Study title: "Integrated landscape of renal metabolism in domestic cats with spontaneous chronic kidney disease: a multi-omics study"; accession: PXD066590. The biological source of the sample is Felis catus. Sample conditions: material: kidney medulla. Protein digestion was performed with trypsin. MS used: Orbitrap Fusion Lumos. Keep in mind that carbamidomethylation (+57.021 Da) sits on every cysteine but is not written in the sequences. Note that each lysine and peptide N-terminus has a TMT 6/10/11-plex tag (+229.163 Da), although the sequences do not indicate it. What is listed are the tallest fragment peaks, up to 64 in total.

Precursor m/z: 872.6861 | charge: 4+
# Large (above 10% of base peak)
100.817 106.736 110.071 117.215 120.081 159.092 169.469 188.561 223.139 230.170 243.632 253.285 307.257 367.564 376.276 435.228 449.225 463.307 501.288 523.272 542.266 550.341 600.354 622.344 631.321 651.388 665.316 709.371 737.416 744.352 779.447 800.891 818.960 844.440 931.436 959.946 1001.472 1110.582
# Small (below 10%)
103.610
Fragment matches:
376.276 y1
463.307 y2
550.341 y3
651.388 y4
779.447 y5
501.288 b3
600.354 b4
737.416 b5
449.225 b6++
542.266 b7++
931.436 b14++
959.946 b15++
665.316 b9-H2O++
744.352 b11-H2O++
800.891 b12-H2O++
1001.472 b16-H2O++
110.071 H immonium
120.081 F immonium
159.092 W immonium
230.170 cleaved tag
Best match: GDVVHCWYTGTLQDGTVFDTNIQTSSK
Certainty: 90%
Modifications: only the fixed ones
Formula: C147[13C]8H237N37[15N]2O50S
Matched intensity: 72%
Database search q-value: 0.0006
Protein: peptidylprolyl isomerase (FKBP3, A0ABI7WIB1)
Species: Felis catus